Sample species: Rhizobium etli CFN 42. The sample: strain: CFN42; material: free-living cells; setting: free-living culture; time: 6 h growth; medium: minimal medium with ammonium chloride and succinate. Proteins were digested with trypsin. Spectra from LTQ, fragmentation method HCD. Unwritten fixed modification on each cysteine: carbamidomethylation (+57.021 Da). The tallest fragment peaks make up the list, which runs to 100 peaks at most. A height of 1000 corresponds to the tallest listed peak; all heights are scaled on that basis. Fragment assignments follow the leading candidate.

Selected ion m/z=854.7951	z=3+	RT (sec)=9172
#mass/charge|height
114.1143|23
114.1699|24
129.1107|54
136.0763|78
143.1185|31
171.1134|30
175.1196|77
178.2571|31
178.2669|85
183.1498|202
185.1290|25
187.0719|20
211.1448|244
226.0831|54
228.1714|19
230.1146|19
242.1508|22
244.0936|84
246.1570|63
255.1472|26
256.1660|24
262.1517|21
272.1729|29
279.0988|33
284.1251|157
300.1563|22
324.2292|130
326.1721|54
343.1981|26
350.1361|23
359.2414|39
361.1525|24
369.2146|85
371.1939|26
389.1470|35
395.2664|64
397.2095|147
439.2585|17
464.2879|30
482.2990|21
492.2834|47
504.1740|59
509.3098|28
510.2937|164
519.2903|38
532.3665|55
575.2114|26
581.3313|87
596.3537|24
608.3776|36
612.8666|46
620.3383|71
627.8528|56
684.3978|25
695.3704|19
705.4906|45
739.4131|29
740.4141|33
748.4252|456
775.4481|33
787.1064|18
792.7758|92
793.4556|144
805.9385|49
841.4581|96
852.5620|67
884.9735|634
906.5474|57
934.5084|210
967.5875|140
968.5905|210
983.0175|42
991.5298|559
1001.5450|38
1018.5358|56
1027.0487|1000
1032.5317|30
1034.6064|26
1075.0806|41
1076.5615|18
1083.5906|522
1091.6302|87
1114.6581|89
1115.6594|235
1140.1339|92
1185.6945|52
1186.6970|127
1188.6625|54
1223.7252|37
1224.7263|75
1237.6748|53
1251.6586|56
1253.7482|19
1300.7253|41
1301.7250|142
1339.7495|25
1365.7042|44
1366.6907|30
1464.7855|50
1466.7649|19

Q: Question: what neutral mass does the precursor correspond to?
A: Mass (neutral) 2561.363 Da, computed as (m/z − 1.00728) × 3.

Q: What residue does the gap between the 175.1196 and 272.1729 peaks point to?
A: The interval measures 97.0533 and matches proline (P), residue mass 97.0528.

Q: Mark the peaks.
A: 175.1196: y1+ | 272.1729: y2+ | 775.4481: y6+ | 1001.5450: y8+ | 627.8528: y10++ | 684.3978: y11++ | 748.4252: y13++ | 805.9385: y14++ | 841.4581: y15++ | 884.9735: y16++ | 934.5084: y17++ | 991.5298: y18++ | 1027.0487: y19++ | 1083.5906: y20++ | 1140.1339: y21++ | 1188.6625: y22++ | 792.7758: y22+++ | 187.0719: b2+ | 284.1251: b3+ | 397.2095: b4+ | 510.2937: b5+ | 581.3313: b6+ | 695.3704: b7+ | 255.1472: y2-NH3+ | 1237.6748: y10-NH3+ | 739.4131: y13-H2O++ | 983.0175: y18-NH3++ | 1018.5358: y19-NH3++ | 1075.0806: y20-NH3++ | 492.2834: b5-H2O+ | 369.2146: a4+ | 482.2990: a5+ | 183.1498: int(PL-CO) | 185.1290: int(LA) | 211.1448: int(PL) | 242.1508: int(LQ) | 244.0936: int(ADG) | 324.2292: int(PLL) | 326.1721: int(DPL) | 371.1939: int(ELQ) | 395.2664: int(PLLA) | 439.2585: int(DPLL) | 509.3098: int(PLLAN) | 608.3776: int(PLLANV) | 136.0763: immonium Y

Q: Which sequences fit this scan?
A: ADPLLANVSADGALPRPELQVYPR 99%